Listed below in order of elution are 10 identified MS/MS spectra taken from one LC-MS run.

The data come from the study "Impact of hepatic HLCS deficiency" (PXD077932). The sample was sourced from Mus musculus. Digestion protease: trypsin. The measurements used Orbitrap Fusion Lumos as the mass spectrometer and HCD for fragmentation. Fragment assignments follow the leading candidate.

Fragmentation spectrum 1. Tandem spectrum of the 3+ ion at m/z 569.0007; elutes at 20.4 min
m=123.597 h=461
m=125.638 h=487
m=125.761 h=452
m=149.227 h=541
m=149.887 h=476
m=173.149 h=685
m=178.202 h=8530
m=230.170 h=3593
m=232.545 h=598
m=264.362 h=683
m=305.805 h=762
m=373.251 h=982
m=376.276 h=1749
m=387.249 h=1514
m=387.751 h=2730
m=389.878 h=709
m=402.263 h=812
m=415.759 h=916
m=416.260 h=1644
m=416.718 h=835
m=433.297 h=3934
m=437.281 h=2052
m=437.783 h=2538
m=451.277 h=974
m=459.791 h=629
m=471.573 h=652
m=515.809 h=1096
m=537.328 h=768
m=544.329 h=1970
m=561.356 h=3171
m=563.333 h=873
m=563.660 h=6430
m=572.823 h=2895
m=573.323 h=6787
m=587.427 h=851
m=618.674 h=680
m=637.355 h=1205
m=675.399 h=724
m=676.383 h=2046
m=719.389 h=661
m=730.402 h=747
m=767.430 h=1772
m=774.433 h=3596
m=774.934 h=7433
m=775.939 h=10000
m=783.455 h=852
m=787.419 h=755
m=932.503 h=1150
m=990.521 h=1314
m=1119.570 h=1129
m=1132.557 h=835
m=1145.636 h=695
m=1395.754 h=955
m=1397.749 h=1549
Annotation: 376.276 y1, 433.297 y2, 561.356 y3, 676.383 y4, 932.503 y7, 587.427 b1, 387.249 b3 2+, 415.759 b4 2+, 451.277 b5 2+, 572.823 b7 2+, 544.329 y3-NH3, 787.419 y5-NH3, 230.170 whole tag
Match: (tmt)-K(tmt)GEGAQN(deam)QGK(tmt) (prob. 0.98)
Explained intensity: 25%
Order not shown by the fragments: G2-E3

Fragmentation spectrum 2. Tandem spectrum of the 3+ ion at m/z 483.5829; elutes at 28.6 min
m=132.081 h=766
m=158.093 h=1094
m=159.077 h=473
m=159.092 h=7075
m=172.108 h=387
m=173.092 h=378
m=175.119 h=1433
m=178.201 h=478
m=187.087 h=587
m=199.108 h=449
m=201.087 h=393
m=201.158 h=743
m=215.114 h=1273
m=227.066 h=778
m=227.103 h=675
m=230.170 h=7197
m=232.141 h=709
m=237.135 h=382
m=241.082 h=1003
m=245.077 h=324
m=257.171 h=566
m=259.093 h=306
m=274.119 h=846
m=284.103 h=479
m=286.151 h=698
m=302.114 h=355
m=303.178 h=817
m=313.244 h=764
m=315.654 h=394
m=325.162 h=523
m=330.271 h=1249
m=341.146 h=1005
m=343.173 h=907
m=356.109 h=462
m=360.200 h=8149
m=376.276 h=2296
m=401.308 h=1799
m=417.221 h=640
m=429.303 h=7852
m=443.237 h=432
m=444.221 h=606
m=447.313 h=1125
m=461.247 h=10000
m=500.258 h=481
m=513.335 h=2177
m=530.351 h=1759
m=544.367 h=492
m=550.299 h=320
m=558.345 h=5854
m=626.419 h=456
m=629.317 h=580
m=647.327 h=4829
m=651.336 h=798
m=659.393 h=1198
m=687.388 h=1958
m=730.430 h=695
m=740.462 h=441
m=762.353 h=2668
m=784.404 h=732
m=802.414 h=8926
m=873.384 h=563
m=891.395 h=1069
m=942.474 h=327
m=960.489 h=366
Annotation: 175.119 y1, 232.141 y2, 303.178 y3, 360.200 y4, 461.247 y5, 647.327 y6, 762.353 y7, 891.395 y8, 429.303 b2, 558.345 b3, 687.388 b4, 802.414 b5, 158.093 y1-NH3, 215.114 y2-NH3, 286.151 y3-NH3, 343.173 y4-NH3, 443.237 y5-H2O, 444.221 y5-NH3, 629.317 y6-H2O, 315.654 y6-NH3 2+, 873.384 y8-H2O, 784.404 b5-H2O, 330.271 a1, 401.308 a2, 530.351 a3, 659.393 a4, 159.077 int TG, 173.092 int AE-CO, 201.087 int AE, 227.066 int ED-H2O, 241.082 int EE-H2O, 245.077 int ED, 259.093 int EE, 274.119 int DW-CO, 302.114 int DW, 159.092 immonium W, 230.170 whole tag
Match: K(tmt)AEEDWTGAGR (prob. 0.98)
Explained intensity: 82%
Order not shown by the fragments: K1-A2

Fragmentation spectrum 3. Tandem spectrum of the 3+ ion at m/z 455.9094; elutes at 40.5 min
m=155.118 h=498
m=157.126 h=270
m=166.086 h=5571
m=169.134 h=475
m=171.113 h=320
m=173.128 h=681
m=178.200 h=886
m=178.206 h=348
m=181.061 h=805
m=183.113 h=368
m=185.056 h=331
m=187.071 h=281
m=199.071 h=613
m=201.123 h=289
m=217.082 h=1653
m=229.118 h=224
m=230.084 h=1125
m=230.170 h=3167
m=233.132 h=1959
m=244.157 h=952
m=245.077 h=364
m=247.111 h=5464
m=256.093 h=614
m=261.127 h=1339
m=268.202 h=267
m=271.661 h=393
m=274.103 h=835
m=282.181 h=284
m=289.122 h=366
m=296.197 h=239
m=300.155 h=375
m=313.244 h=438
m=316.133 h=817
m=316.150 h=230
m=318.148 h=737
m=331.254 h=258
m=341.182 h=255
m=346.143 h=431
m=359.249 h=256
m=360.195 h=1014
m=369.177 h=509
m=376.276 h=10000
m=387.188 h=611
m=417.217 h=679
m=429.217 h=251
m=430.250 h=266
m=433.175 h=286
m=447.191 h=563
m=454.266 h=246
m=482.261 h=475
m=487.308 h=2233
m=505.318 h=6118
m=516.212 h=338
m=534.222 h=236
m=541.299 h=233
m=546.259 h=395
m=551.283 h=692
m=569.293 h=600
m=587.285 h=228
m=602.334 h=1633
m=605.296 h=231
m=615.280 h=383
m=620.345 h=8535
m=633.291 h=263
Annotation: 376.276 y1, 505.318 y2, 620.345 y3, 247.111 b2, 360.195 b3, 417.217 b4, 546.259 b5, 633.291 b6, 359.249 y1-NH3, 487.308 y2-H2O, 244.157 y2-H2O 2+, 602.334 y3-H2O, 183.113 b2-CH4SO, 296.197 b3-CH4SO, 482.261 b5-CH4SO, 569.293 b6-CH4SO, 615.280 b6-H2O, 605.296 a6, 171.113 int IG, 173.128 int SI-CO, 187.071 int GE, 199.071 int ES-H2O, 201.123 int SI, 217.082 int ES, 229.118 int ID, 233.132 int M(ox)I-CO, 245.077 int DE, 256.093 int GES-H2O, 261.127 int M(ox)I, 274.103 int GES, 300.155 int IGE, 316.150 int SID, 318.148 int M(ox)IG, 387.188 int IGES, 447.191 int M(ox)IGE, 230.170 whole tag
Match: VM(ox)IGESIDEK(tmt) (prob. 0.99)
Explained intensity: 76%
Order not shown by the fragments: V1-M2

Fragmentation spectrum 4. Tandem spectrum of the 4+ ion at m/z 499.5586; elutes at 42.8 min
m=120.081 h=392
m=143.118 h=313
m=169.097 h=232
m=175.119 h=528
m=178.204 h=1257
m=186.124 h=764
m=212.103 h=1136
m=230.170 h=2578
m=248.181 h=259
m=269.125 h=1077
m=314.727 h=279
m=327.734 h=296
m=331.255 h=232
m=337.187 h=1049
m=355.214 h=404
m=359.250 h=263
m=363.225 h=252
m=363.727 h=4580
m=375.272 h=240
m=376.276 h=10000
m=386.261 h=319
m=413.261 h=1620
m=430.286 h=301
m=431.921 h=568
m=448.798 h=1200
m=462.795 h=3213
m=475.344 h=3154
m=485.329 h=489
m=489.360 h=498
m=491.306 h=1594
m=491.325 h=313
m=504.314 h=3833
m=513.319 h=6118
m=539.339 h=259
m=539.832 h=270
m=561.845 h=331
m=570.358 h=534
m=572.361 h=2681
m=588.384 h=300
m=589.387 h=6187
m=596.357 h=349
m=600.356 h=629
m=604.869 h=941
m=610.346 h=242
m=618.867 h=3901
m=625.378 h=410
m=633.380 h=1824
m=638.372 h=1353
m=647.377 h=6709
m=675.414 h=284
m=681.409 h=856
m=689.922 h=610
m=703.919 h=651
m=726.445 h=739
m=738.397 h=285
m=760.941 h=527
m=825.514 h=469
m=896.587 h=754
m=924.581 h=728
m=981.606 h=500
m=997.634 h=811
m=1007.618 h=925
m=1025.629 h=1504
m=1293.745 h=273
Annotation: 376.276 y1, 475.344 y2, 589.387 y3, 726.445 b4, 363.727 b4 2+, 825.514 b5, 413.261 b5 2+, 924.581 b6, 462.795 b6 2+, 1025.629 b7, 513.319 b7 2+, 561.845 b8 2+, 618.867 b9 2+, 1293.745 b10, 647.377 b10 2+, 431.921 b10 3+, 703.919 b11 2+, 760.941 b12 2+, 359.250 y1-NH3, 572.361 y3-NH3, 355.214 b4-NH3 2+, 1007.618 b7-H2O, 504.314 b7-H2O 2+, 638.372 b10-H2O 2+, 896.587 a6, 997.634 a7, 212.103 int PN, 269.125 int PNG, 230.170 whole tag
Match: RK(tmt)PDVVTPNGLNVK(tmt) (prob. 0.99)
Explained intensity: 78%
Order not shown by the fragments: R1-D4

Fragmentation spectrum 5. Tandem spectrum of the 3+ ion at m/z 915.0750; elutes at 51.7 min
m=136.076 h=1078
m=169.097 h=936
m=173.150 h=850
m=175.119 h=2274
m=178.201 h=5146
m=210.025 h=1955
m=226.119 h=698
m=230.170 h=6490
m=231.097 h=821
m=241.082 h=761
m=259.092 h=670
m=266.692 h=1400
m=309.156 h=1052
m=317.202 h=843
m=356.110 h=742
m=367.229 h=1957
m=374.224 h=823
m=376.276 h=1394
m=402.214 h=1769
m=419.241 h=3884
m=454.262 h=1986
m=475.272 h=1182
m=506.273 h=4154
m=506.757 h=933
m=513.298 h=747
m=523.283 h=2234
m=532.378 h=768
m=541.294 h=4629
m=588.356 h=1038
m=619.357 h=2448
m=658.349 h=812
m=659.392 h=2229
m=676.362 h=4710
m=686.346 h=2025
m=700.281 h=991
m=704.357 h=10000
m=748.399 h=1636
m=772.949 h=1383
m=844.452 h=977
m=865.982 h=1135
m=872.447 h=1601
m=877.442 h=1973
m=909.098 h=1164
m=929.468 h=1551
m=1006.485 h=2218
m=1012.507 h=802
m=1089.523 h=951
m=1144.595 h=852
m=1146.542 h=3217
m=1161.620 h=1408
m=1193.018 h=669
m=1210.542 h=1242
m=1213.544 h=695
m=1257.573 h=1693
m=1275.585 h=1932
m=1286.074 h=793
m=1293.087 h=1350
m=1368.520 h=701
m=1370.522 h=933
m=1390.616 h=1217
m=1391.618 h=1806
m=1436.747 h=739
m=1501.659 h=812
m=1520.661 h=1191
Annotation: 175.119 y1, 419.241 y3, 506.273 y4, 619.357 y5, 748.399 y6, 877.442 y7, 1006.485 y8, 1210.542 y10, 367.229 b1, 454.262 b2, 541.294 b3, 704.357 b4, 872.447 b6, 929.468 b7, 402.214 y3-NH3, 1089.523 y9-CH4SO, 1146.542 y10-CH4SO, 1275.585 y11-CH4SO, 1390.616 y12-CH4SO, 523.283 b3-H2O, 686.346 b4-H2O, 1012.507 b8-H2O, 506.757 b8-H2O 2+, 513.298 a3, 676.362 a4, 844.452 a6, 169.097 int PA, 226.119 int PAG, 231.097 int TE, 241.082 int EE-H2O, 259.092 int EE, 136.076 immonium Y, 230.170 whole tag, 1391.618 y12-CH4SO 13C
Match: (tmt)-HSSYPAGTEEDEGM(ox)EEELSPFR via the M+1 peak (prob. 0.99)
Explained intensity: 68%
Order not shown by the fragments: P5-A6, T8-E12, G13-M14, P20-F21

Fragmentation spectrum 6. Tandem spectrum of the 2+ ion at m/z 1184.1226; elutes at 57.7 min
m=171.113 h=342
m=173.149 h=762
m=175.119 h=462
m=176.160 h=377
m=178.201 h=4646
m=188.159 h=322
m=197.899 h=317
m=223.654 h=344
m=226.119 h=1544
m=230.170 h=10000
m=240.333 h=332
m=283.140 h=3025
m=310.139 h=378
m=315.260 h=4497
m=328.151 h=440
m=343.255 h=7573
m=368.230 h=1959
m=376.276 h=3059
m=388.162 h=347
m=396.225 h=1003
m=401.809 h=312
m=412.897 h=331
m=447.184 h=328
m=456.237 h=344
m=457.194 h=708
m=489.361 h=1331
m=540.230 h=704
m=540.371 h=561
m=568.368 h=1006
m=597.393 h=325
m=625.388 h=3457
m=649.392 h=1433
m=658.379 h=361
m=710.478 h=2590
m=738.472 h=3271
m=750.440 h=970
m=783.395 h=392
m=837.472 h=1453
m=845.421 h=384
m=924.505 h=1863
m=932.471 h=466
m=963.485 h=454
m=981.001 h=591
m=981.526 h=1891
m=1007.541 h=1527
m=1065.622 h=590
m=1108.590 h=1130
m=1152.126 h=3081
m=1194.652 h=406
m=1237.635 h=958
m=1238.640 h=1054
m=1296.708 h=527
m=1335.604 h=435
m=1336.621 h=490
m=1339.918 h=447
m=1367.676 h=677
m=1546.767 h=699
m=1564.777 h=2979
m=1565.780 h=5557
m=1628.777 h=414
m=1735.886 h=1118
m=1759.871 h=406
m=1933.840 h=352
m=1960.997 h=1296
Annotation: 376.276 y1, 489.361 y2, 649.392 y3, 750.440 y4, 837.472 y5, 924.505 y6, 1628.777 y12, 343.255 b1, 568.368 b3, 625.388 b4, 738.472 b5, 1065.622 b8, 1194.652 b9, 1007.541 y7-CH4SO, 1108.590 y8-CH4SO, 1237.635 y9-CH4SO, 1564.777 y12-CH4SO, 315.260 a1, 540.371 a3, 597.393 a4, 710.478 a5, 283.140 int PQG, 310.139 int PTE-H2O, 328.151 int PTE, 396.225 int PQGL, 457.194 int PTEE, 230.170 whole tag, 1238.640 y9-CH4SO 13C, 1565.780 y12-CH4SO 13C
Match: (tmt)-LPQGLPTEETM(ox)SSTC(cam)LK(tmt) via the M+1 peak (prob. 0.99)
Explained intensity: 70%
Order not shown by the fragments: P2-Q3, P6-E8, T10-M11

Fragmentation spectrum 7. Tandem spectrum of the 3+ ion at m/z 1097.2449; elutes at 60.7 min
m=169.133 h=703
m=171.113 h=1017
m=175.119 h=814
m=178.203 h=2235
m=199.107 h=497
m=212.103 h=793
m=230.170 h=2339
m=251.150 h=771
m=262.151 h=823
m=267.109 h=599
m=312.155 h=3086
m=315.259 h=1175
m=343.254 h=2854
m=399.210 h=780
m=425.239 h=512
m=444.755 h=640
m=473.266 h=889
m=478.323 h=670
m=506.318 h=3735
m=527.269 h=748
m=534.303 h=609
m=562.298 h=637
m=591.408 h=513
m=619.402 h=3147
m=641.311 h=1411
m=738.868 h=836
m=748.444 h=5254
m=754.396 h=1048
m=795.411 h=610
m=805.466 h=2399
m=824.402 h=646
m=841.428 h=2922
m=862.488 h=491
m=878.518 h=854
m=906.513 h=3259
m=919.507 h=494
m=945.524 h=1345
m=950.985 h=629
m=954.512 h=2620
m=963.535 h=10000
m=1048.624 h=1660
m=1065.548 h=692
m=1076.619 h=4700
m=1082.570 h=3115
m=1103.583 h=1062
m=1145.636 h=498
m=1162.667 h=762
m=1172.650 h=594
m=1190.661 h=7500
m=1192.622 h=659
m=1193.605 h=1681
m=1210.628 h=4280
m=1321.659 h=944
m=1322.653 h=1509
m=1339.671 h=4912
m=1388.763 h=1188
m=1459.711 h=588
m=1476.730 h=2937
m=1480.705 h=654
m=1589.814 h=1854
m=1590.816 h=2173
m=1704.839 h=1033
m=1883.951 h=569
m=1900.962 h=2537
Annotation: 175.119 y1, 262.151 y2, 399.210 y3, 527.269 y4, 641.311 y5, 754.396 y6, 841.428 y7, 954.512 y8, 1082.570 y9, 1210.628 y10, 1339.671 y11, 1476.730 y12, 738.868 y12 2+, 1589.814 y13, 795.411 y13 2+, 1704.839 y14, 1900.962 y16, 950.985 y16 2+, 343.254 b1, 506.318 b2, 619.402 b3, 748.444 b4, 805.466 b5, 906.513 b6, 963.535 b7, 1076.619 b8, 1190.661 b9, 1388.763 b11, 312.155 y5-H2O 2+, 824.402 y7-NH3, 1065.548 y9-NH3, 1192.622 y10-H2O, 1193.605 y10-NH3, 1321.659 y11-H2O, 1322.653 y11-NH3, 1459.711 y12-NH3, 1883.951 y16-NH3, 945.524 b7-H2O, 1172.650 b9-H2O, 315.259 a1, 478.323 a2, 591.408 a3, 878.518 a6, 1048.624 a8, 1162.667 a9, 171.113 int GI, 199.107 int PT, 212.103 int NP, 251.150 int LH, 267.109 int HE, 425.239 int PVDL, 562.298 int PVDLH, 230.170 whole tag, 1590.816 y13 13C
Match: (tmt)-LYLEGTGINPTPVDLHEQQLSLNQHSR via the M+1 peak (prob. 0.99)
Explained intensity: 93%
Order not shown by the fragments: P10-T11, P12-V13

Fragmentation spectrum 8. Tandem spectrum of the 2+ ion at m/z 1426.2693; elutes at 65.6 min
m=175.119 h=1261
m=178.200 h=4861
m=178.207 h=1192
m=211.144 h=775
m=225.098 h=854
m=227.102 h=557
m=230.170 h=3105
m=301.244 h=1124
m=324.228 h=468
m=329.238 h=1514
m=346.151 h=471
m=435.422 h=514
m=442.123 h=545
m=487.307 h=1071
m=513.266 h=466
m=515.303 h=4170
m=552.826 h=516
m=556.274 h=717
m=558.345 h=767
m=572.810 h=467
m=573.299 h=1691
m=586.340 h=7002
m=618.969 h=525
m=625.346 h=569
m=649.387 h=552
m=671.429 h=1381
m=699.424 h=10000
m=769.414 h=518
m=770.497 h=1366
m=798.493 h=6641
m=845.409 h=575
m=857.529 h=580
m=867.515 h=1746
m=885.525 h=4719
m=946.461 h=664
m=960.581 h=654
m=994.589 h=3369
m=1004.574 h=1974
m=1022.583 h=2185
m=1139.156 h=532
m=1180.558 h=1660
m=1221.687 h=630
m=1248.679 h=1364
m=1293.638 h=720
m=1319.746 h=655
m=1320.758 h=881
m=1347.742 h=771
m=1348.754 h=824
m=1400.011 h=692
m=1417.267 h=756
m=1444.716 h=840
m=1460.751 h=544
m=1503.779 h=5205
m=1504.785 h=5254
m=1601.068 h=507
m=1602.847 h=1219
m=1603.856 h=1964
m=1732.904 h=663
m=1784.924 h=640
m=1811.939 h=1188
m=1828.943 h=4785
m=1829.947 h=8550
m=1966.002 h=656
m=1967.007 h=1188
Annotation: 175.119 y1, 573.299 y5, 845.409 y8, 946.461 y9, 1180.558 y11, 1293.638 y12, 1503.779 y14, 1602.847 y15, 1828.943 y17, 1966.002 y18, 329.238 b1, 515.303 b3, 586.340 b4, 699.424 b5, 798.493 b6, 885.525 b7, 1022.583 b8, 1248.679 b10, 1347.742 b11, 556.274 y5-NH3, 867.515 b7-H2O, 1004.574 b8-H2O, 301.244 a1, 487.307 a3, 558.345 a4, 671.429 a5, 770.497 a6, 857.529 a7, 994.589 a8, 1319.746 a11, 211.144 int PL, 225.098 int SH, 227.102 int PE, 324.228 int PLI, 649.387 int PEVPLI, 230.170 whole tag, 1320.758 a11 13C, 1348.754 b11 13C, 1504.785 y14 13C, 1603.856 y15 13C, 1829.947 y17 13C, 1967.007 y18 13C
Match: (tmt)-VGEALVSHPEVPLISFTGSQPTAER via the M+1 peak (prob. 0.99)
Explained intensity: 84%
Order not shown by the fragments: G2-E3, P9-E10, P12-L13, S15-F16, G18-Q20, P21-E24

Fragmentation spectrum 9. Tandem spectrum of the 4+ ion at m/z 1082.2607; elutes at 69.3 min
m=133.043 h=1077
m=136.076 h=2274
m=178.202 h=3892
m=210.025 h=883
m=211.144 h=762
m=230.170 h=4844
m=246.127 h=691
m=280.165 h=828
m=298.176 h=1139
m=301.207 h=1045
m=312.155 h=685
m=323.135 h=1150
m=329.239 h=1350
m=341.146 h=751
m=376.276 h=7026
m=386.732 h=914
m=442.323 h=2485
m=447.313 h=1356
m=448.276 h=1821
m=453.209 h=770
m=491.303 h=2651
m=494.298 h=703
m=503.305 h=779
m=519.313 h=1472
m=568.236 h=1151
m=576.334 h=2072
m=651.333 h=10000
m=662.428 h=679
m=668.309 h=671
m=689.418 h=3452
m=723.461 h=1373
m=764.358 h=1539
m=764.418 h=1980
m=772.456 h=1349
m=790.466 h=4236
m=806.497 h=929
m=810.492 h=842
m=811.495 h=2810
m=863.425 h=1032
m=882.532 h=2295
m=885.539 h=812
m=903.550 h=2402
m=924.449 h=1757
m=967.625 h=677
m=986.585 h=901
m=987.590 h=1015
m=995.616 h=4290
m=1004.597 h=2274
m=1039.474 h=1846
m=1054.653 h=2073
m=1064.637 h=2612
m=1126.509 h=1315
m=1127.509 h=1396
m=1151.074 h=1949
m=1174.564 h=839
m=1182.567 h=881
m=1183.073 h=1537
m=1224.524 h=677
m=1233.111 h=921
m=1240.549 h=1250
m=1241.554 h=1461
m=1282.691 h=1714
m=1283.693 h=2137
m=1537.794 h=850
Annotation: 376.276 y1, 491.303 y2, 651.333 y3, 764.418 y4, 924.449 y5, 1039.474 y6, 1126.509 y7, 1240.549 y8, 301.207 b1, 448.276 b2, 519.313 b3, 576.334 b4, 689.418 b5, 790.466 b6, 903.550 b7, 1004.597 b8, 1282.691 b10, 1182.567 b20 2+, 772.456 b6-H2O, 885.539 b7-H2O, 986.585 b8-H2O, 211.144 int PL, 280.165 int PLS-H2O, 298.176 int PLS, 312.155 int PVD, 453.209 int DSHI, 133.043 immonium C(cam), 136.076 immonium Y, 230.170 whole tag, 987.590 b8-H2O 13C, 1127.509 y7 13C, 1183.073 b20 2+ 13C, 1241.554 y8 13C, 1283.693 b10 13C
Match: (tmt)-AFAGLTLTYDGM(ox)NPVDSHIDVPLSYC(cam)NSDC(cam)IC(cam)DK(tmt) via the M+3 peak (prob. 0.90)
Explained intensity: 63%
Order not shown by the fragments: Y9-D10, G11-D20, V21-C26

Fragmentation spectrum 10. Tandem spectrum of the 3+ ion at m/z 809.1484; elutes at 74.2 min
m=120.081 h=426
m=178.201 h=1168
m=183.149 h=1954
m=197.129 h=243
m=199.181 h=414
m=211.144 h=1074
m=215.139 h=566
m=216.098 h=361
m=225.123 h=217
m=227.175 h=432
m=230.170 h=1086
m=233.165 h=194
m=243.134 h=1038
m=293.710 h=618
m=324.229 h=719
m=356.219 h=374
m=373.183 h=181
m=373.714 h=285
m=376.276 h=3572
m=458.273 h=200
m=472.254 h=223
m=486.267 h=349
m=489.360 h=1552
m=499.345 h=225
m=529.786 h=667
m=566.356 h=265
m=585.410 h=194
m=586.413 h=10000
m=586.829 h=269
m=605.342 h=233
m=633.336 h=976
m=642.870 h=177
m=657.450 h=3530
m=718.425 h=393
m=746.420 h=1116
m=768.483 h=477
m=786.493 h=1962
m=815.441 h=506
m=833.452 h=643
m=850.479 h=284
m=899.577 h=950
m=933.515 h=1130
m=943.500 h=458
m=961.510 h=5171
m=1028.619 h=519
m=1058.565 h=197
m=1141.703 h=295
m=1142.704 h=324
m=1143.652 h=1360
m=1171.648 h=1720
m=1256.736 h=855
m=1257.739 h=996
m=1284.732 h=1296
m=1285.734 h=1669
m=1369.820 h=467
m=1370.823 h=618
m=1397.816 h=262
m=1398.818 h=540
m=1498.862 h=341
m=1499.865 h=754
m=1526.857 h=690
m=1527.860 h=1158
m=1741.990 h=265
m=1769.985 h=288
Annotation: 376.276 y1, 489.360 y2, 586.413 y3, 293.710 y3 2+, 657.450 y4, 786.493 y5, 899.577 y6, 1028.619 y7, 1141.703 y8, 373.183 b3, 486.267 b4, 633.336 b5, 746.420 b6, 373.714 b6 2+, 833.452 b7, 961.510 b8, 1058.565 b9, 529.786 b9 2+, 1171.648 b10, 1284.732 b11, 642.870 b11 2+, 1397.816 b12, 1526.857 b13, 768.483 y5-H2O, 815.441 b7-H2O, 943.500 b8-H2O, 472.254 b8-H2O 2+, 458.273 a4, 605.342 a5, 718.425 a6, 933.515 a8, 1143.652 a10, 1256.736 a11, 1369.820 a12, 1498.862 a13, 183.149 int PI-CO, 199.181 int IL-CO, 211.144 int PI, 215.139 int EI-CO, 216.098 int SQ, 225.123 int EI-H2O, 227.175 int IL, 243.134 int EI, 324.229 int PIL, 356.219 int LLE, 566.356 int PILLE, 120.081 immonium F, 230.170 whole tag, 1142.704 y8 13C, 1257.739 a11 13C, 1285.734 b11 13C, 1370.823 a12 13C, 1527.860 b13 13C
Match: SREIFLSQPILLELEAPLK(tmt) (prob. 0.99)
Explained intensity: 93%
Order not shown by the fragments: S1-E3